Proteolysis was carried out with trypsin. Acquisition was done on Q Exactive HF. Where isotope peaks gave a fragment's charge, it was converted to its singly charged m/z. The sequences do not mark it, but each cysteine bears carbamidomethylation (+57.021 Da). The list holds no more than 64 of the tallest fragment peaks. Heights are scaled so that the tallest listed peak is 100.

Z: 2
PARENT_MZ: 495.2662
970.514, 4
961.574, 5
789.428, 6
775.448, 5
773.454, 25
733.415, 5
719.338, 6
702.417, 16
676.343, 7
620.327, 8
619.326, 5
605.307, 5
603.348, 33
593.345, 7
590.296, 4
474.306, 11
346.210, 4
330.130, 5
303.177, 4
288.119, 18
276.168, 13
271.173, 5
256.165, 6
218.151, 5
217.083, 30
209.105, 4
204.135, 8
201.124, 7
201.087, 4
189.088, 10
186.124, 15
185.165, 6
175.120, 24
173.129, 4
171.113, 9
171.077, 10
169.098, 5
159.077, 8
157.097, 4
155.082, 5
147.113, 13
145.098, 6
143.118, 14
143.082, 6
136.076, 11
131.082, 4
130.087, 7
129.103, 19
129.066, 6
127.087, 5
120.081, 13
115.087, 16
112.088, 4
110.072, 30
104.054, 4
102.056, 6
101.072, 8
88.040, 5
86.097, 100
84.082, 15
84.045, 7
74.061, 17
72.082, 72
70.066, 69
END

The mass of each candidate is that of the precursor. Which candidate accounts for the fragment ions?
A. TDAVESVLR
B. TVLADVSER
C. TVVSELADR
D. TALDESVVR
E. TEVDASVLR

Option A.

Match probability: 99%
Labelled peaks:
- y1, 175.120
- y4, 474.306
- y5, 603.348
- y6, 702.417
- y7, 773.454
- b2, 217.083
- b3, 288.119
- a1, 74.061
- a2, 189.088
- int AV-CO, 143.118
- int AV, 171.113
- imm. V, 72.082
- imm. E-H2O, 84.045
- imm. L/I, 86.097
- imm. D, 88.040
- imm. E, 102.056
- imm. R-NH3, 112.088